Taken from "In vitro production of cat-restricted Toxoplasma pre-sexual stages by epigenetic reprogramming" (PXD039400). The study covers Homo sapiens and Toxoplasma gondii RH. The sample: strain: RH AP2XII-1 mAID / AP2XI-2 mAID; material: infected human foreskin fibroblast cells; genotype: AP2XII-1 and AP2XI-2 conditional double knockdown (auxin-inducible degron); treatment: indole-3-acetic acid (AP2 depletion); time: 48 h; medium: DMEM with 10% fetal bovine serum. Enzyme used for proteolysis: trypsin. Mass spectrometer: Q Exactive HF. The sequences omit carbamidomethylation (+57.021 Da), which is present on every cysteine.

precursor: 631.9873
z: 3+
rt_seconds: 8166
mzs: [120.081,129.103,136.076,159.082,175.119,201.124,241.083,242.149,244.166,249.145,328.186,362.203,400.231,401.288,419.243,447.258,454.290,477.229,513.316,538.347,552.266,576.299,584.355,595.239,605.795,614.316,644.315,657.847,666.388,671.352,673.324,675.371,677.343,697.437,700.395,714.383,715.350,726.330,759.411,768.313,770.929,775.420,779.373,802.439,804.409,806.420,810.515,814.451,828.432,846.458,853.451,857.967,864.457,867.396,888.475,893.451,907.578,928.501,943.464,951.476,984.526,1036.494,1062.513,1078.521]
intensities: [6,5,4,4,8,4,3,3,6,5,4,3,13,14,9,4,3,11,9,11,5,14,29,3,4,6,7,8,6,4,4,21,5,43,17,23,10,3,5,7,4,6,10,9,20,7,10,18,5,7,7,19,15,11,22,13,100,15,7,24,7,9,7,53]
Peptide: LVDLSSQAEFEVVDSQK 90%
Mods: none
Elemental formula: C82H132N20O31
Error: +1.8 ppm
Backbone bonds with an ion: 7 of 16
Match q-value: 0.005
Residues whose order the peaks leave open: L1-D3, L4-E9, S15-K17
Identified fragments: 120.08 -> imm. F; 129.10 -> y1-H2O; 328.19 -> b3; 362.20 -> y3; 477.23 -> y4; 576.30 -> y5; 675.37 -> y6; 804.41 -> y7; 943.46 -> b9; 951.48 -> y8; 1062.51 -> y9-H2O
Probable co-eluting peptide: DAGNPLLALPGAR, 2+, precursor 632.86. Ions: 175.12 -> y1; 400.23 -> y4; 513.32 -> y5; 697.44 -> y7; 810.52 -> y8